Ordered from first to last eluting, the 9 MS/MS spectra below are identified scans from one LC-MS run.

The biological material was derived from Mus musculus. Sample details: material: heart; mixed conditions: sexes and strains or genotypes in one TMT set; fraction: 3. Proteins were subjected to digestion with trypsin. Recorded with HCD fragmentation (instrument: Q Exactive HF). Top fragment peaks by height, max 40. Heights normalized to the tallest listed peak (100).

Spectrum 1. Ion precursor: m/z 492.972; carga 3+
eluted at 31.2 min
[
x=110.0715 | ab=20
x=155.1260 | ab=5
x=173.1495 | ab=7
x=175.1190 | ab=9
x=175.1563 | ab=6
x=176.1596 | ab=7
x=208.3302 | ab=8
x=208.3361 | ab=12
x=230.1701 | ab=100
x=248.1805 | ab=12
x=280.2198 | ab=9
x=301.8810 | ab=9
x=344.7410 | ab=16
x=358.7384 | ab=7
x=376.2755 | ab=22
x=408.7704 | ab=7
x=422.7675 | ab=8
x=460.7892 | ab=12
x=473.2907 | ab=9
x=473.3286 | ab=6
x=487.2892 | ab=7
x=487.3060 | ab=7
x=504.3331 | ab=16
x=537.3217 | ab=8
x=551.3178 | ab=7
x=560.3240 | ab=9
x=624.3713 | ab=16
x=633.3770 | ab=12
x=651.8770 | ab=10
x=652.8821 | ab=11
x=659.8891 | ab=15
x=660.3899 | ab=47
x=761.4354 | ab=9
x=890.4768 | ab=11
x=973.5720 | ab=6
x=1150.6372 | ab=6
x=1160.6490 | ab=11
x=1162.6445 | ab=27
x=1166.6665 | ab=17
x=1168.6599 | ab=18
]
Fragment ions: {"230.17": "cleaved tag", "358.74": "b_2++", "376.28": "y_1", "422.77": "b_3++", "487.29": "b_4++", "487.31": "y_3-NH3", "504.33": "y_3", "551.32": "b_6++", "633.38": "y_4", "761.44": "y_5", "973.57": "b_4"}
Match: (tmt)-EK(tmt)QEAGK(tmt) 0.85; (tmt)-AK(tmt)EGEQK(tmt) 0.05
The fragments do not clearly separate these candidates.

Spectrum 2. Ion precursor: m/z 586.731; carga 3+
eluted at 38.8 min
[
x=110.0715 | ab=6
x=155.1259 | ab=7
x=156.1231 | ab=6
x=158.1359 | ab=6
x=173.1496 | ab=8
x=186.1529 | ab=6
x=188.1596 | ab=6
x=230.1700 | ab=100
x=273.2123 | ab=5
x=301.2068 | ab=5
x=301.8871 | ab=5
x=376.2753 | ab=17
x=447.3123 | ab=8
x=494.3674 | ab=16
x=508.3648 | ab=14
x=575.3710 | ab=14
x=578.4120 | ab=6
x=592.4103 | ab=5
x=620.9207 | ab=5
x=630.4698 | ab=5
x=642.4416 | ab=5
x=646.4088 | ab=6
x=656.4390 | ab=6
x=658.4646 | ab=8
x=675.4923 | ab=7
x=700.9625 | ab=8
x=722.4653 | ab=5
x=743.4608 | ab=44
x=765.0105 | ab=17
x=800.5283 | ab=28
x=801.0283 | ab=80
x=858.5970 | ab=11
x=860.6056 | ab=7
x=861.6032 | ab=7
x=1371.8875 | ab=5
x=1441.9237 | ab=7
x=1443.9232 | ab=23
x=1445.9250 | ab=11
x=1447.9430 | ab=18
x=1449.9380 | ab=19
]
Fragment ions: {"230.17": "cleaved tag", "273.21": "a_1", "301.21": "b_1", "376.28": "y_1", "447.31": "y_2", "508.36": "b_3++", "575.37": "y_4", "592.41": "b_5++", "620.92": "b_6++", "630.47": "a_2", "646.41": "y_5", "656.44": "b_7++", "658.46": "b_2", "743.46": "y_6"}
Match: (tmt)-AK(tmt)K(tmt)PAGAAK(tmt) 0.99

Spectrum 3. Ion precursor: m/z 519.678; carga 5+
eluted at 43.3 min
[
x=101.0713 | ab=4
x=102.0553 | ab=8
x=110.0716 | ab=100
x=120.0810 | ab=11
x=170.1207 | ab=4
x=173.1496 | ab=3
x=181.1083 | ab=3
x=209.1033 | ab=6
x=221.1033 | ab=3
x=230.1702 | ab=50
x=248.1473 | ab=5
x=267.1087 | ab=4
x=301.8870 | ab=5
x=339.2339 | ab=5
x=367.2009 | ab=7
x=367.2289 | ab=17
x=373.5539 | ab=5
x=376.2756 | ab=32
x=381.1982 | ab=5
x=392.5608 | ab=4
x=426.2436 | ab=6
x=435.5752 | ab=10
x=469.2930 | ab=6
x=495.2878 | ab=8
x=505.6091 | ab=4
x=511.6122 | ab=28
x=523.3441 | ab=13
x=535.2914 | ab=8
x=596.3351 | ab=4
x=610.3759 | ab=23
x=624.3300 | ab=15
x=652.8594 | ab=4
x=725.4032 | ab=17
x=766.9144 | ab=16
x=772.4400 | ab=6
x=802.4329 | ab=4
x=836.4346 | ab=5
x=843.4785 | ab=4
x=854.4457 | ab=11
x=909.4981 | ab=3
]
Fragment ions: {"101.07": "Q immonium", "102.06": "E immonium", "110.07": "H immonium", "120.08": "F immonium", "181.11": "AH-CO internal", "209.10": "AH internal", "230.17": "cleaved tag", "248.15": "b_2++", "267.11": "EH internal", "339.23": "a_1", "367.23": "b_1", "373.55": "b_5+++", "376.28": "y_1", "381.20": "b_4++", "392.56": "b_6+++", "435.58": "b_7+++", "495.29": "b_2", "511.61": "b_9+++", "523.34": "y_2", "535.29": "b_10+++", "596.34": "a_3", "610.38": "y_3", "624.33": "b_3", "652.86": "b_7++", "725.40": "y_4", "766.91": "b_9++", "802.43": "b_10++", "836.43": "y_5-H2O", "854.45": "y_5"}
Match: (tmt)-HQEHK(tmt)GEIDAHEDSFK(tmt) 0.99

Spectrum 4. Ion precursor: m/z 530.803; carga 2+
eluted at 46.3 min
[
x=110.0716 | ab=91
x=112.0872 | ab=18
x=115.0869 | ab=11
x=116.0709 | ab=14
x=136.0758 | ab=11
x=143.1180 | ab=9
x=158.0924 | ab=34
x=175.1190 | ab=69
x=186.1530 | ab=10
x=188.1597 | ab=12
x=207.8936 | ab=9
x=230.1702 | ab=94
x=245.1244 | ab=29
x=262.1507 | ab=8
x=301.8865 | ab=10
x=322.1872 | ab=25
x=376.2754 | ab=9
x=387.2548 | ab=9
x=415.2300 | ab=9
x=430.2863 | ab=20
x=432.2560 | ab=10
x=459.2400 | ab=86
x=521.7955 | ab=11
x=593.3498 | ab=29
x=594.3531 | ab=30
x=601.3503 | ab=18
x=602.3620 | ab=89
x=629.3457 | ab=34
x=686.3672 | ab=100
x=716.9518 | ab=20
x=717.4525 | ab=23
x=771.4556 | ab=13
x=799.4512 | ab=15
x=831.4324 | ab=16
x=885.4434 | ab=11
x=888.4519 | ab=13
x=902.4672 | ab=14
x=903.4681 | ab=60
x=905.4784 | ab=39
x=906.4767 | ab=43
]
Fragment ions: {"112.09": "R-NH3 immonium", "158.09": "y_1-NH3", "175.12": "y_1", "230.17": "cleaved tag", "245.12": "y_2-NH3", "262.15": "y_2", "415.23": "y_4-NH3", "432.26": "y_4", "459.24": "b_3", "521.80": "parent-H2O++", "601.35": "a_5", "602.36": "y_6", "629.35": "b_5", "686.37": "b_6", "771.46": "a_7", "799.45": "b_7"}
Match: (tmt)-GGDAVGLSR 0.99

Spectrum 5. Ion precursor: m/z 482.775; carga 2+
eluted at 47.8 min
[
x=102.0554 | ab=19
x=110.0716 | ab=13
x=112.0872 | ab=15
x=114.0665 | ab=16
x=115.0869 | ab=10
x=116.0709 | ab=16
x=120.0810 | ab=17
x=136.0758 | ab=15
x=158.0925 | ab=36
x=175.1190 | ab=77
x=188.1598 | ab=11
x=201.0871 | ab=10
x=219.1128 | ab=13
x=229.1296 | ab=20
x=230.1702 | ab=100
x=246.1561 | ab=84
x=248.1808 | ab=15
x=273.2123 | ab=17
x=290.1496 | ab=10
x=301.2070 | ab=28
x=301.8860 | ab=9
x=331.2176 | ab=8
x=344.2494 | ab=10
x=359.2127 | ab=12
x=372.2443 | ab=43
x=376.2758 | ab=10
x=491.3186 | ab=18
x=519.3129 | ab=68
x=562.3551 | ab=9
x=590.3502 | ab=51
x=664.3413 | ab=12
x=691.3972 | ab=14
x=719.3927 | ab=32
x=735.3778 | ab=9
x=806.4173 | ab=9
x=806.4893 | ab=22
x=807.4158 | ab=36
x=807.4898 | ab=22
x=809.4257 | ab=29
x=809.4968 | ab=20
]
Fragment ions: {"102.06": "E immonium", "112.09": "R-NH3 immonium", "120.08": "F immonium", "158.09": "y_1-NH3", "175.12": "y_1", "201.09": "AE internal", "219.11": "AF internal", "229.13": "y_2-NH3", "230.17": "cleaved tag", "246.16": "y_2", "273.21": "a_1", "290.15": "AFA internal", "301.21": "b_1", "344.25": "a_2", "372.24": "b_2", "491.32": "a_3", "519.31": "b_3", "562.36": "a_4", "590.35": "b_4", "664.34": "y_6", "691.40": "a_5", "719.39": "b_5"}
Match: (tmt)-AAFAEAR 0.99

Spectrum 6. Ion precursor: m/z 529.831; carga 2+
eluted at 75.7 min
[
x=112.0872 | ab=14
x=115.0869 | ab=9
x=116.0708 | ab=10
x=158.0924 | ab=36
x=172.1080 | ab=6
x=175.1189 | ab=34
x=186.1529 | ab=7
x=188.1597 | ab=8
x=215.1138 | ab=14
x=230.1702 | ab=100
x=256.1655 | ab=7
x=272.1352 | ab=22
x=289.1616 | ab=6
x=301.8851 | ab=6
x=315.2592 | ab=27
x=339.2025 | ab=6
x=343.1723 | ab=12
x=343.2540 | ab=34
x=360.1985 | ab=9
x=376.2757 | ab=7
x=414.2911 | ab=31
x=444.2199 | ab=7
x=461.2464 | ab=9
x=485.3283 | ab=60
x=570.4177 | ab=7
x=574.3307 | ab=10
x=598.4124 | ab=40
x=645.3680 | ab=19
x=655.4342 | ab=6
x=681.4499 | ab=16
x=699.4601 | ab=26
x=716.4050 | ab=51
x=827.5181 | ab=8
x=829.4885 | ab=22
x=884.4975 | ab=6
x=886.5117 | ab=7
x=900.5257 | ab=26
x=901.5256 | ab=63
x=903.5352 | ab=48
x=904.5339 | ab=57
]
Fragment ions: {"112.09": "R-NH3 immonium", "158.09": "y_1-NH3", "175.12": "y_1", "215.11": "y_2-NH3", "230.17": "cleaved tag", "256.17": "AAL internal", "272.14": "y_3-NH3", "289.16": "y_3", "315.26": "a_1", "343.17": "y_4-NH3", "343.25": "b_1", "360.20": "y_4", "414.29": "b_2", "444.22": "y_5-NH3", "461.25": "y_5", "485.33": "b_3", "570.42": "a_4", "574.33": "y_6", "598.41": "b_4", "645.37": "y_7", "681.45": "b_5-H2O", "699.46": "b_5", "716.41": "y_8", "827.52": "b_7"}
Match: (tmt)-LAALTAGGR 0.99

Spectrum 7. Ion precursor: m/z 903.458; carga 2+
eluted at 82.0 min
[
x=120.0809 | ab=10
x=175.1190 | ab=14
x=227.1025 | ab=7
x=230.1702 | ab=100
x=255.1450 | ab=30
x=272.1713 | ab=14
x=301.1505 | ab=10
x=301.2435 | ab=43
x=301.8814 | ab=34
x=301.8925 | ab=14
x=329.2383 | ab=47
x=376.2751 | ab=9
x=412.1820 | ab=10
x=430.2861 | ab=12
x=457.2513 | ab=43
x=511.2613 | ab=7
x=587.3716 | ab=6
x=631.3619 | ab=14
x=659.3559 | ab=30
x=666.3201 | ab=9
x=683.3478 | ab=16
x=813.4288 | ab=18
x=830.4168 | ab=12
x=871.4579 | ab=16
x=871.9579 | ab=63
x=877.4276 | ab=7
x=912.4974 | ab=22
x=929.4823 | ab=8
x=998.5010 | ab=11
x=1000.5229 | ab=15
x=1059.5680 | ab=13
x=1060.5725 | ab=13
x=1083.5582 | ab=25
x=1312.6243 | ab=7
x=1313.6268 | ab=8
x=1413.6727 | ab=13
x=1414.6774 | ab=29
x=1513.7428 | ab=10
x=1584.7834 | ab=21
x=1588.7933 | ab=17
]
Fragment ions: {"120.08": "F immonium", "175.12": "y_1", "230.17": "cleaved tag", "255.15": "y_2-NH3", "272.17": "y_2", "301.24": "a_1", "329.24": "b_1", "412.18": "PEGQ internal", "430.29": "b_2", "457.25": "y_4", "631.36": "a_5", "659.36": "b_5", "666.32": "y_6-NH3", "683.35": "y_6", "813.43": "b_7-CH4SO", "830.42": "y_7", "871.46": "parent-CH4SO++", "877.43": "b_7", "912.50": "b_8-CH4SO", "929.48": "y_8", "1000.52": "y_9", "1059.57": "b_9-CH4SO", "1060.57": "b_9-CH4SO isotope", "1083.56": "y_10-CH4SO", "1312.62": "y_13-CH4SO", "1313.63": "y_13-CH4SO isotope", "1413.67": "y_14-CH4SO"}
Match: (tmt)-VTGGDM(ox)AVFPEGQPR 0.99

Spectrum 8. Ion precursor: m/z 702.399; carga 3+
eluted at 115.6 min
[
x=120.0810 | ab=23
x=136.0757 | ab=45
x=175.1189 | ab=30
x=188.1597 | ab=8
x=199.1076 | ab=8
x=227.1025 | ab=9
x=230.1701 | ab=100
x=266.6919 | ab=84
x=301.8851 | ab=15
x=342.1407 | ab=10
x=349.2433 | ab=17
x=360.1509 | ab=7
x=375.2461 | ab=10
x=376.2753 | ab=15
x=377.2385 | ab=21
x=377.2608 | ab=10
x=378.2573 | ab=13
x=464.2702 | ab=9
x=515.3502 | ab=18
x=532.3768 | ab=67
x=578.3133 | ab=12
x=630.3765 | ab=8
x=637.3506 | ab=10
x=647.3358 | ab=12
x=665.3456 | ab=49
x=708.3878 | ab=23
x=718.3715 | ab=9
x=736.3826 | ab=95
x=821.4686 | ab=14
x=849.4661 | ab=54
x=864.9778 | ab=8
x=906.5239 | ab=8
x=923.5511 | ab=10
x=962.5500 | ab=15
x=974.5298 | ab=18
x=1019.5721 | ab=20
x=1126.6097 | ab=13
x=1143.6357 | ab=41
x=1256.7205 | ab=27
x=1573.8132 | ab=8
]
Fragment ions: {"120.08": "F immonium", "136.08": "Y immonium", "175.12": "y_1", "230.17": "cleaved tag", "266.69": "y_2++", "349.24": "a_1", "377.24": "b_1", "464.27": "b_2", "515.35": "y_2-NH3", "532.38": "y_2", "578.31": "b_4", "630.38": "y_3-NH3", "637.35": "a_5", "647.34": "b_5-H2O", "665.35": "b_5", "708.39": "a_6", "718.37": "b_6-H2O", "736.38": "b_6", "821.47": "y_13++", "849.47": "b_7", "864.98": "y_14++", "906.52": "y_5-NH3", "923.55": "y_5", "962.55": "b_8", "1019.57": "b_9", "1126.61": "y_7-NH3", "1143.64": "y_7", "1256.72": "y_8", "1573.81": "b_13"}
Match: (tmt)-FSGGSAIIGYYLDK(tmt)R 0.99

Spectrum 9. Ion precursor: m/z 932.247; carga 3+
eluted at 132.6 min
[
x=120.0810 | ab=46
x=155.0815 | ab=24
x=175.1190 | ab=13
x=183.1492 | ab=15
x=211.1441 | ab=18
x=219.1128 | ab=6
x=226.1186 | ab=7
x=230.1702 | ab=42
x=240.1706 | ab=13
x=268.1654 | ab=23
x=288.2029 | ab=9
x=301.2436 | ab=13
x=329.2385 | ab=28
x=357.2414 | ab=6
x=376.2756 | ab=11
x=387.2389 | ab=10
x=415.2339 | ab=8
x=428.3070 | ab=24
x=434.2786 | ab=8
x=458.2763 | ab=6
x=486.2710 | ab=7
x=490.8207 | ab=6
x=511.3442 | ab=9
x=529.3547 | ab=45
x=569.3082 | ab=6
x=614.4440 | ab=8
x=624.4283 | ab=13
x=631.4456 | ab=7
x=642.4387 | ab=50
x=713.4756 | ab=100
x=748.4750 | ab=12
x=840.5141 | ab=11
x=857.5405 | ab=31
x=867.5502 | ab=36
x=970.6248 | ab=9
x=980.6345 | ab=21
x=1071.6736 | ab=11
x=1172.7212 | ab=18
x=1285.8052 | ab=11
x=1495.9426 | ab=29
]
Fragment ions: {"120.08": "F immonium", "155.08": "PG internal", "175.12": "y_1", "183.15": "PL-CO internal", "211.14": "PL internal", "219.11": "FA internal", "226.12": "APG internal", "230.17": "cleaved tag", "268.17": "PGL internal", "301.24": "a_1", "329.24": "b_1", "415.23": "PGLF internal", "428.31": "b_2", "486.27": "PGLFA internal", "511.34": "b_3-H2O", "529.35": "b_3", "614.44": "a_4", "624.43": "b_4-H2O", "631.45": "y_3", "642.44": "b_4", "713.48": "b_5", "748.48": "y_11++", "840.51": "y_5-NH3", "857.54": "y_5", "867.55": "b_7", "970.62": "y_6", "980.63": "b_8", "1071.67": "y_7", "1172.72": "y_8", "1285.81": "y_9", "1495.94": "y_11"}
Match: (tmt)-VVTIAPGLFATPLLTTLPEK(tmt)VR 0.99